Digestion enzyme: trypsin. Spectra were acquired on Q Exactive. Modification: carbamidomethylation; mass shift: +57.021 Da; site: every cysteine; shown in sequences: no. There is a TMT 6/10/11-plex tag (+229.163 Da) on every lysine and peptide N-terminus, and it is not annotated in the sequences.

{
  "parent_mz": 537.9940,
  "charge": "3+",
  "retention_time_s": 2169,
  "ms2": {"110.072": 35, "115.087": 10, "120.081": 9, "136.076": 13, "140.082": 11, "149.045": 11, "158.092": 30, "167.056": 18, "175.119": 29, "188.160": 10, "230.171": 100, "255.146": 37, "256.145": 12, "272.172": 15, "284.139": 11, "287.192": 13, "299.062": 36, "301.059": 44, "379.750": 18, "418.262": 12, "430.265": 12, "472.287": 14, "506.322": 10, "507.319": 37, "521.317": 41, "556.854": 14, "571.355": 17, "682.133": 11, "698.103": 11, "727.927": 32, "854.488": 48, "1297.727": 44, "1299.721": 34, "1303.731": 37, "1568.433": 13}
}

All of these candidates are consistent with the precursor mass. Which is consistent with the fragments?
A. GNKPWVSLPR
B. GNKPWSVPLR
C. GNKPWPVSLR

(A)
How many b and y ions does each candidate match? 8 for A, 6 for B and 6 for C.

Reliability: 0.99
Fragment assignments: 158.09 (y1-NH3+), 175.12 (y1+), 230.17 (tag ion), 255.15 (y2-NH3+), 272.17 (y2+), 287.19 (b1+), 379.75 (b3++), 472.29 (y4+), 521.32 (b5++), 571.36 (y5+), 854.49 (y7+)